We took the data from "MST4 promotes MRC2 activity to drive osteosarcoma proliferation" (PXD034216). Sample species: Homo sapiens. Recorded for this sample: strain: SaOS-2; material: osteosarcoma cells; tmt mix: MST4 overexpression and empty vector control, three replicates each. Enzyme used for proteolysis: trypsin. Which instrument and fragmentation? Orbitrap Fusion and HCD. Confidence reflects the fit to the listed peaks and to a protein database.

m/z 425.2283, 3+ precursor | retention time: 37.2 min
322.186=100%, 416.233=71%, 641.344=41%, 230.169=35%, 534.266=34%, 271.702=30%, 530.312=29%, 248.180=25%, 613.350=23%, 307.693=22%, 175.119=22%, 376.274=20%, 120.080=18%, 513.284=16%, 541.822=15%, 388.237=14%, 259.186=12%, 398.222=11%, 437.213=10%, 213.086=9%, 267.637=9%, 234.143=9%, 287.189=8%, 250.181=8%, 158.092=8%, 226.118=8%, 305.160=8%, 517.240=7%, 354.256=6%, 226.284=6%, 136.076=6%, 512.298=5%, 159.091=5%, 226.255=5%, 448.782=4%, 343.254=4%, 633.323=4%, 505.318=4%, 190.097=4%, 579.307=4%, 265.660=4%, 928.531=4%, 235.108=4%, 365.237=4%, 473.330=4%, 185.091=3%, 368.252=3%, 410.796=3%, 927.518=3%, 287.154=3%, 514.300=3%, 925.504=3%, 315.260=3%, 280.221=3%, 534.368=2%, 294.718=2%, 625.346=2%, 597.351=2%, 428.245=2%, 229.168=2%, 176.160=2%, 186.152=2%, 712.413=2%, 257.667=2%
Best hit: [TMT6plex]-GEPQVPDFR
Confidence in the match: 99%
Elemental formula: C54[13C]4H89N14[15N]O17
Calculated monoisotopic mass: 1272.6665 Da
Share of listed intensity explained: 61%
Protein: Rho guanine nucleotide exchange factor 1 (ARHGEF1, Q92888)
Location: 277-285
Taxon: Homo sapiens
Order taken from the database: none
What each peak is: immonium F (120.080); y1-NH3 (158.092); y1 (175.119); internal PD-CO (185.091); internal PD (213.086); internal PQ (226.118); intact tag (230.169); y4^2 (267.637); b1 (287.189); y2-NH3 (305.160); y2 (322.186); a2 (388.237); b2-H2O (398.222); b2 (416.233); y3 (437.213); b3 (513.284); y4-NH3 (517.240); y4 (534.266); a4 (613.350); b4 (641.344)